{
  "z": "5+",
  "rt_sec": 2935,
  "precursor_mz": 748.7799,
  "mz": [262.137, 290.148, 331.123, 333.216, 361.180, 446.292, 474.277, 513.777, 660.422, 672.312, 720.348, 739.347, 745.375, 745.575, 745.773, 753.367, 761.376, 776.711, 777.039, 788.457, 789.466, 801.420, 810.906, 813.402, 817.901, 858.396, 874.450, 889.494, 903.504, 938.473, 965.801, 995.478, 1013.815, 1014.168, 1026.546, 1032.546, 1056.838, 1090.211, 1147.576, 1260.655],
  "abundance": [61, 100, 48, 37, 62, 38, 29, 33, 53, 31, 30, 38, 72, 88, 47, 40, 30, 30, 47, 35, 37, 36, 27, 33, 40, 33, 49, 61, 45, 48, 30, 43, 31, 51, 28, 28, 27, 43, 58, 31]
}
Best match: not identified
Precursor neutral mass: 3738.863 Da

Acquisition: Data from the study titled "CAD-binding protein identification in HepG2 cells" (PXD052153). The sample was taken from Homo sapiens. Sample conditions: strain: HepG2; material: cell lysate; genotype: stable expression of FLAG-tagged CAD; treatment: pull-down with bait FLAG-CAD; extract: anti-FLAG M2 affinity purification, on-bead tryptic digest. Digestion was done with trypsin. The mass spectrometer used was Q Exactive, with HCD as the fragmentation method.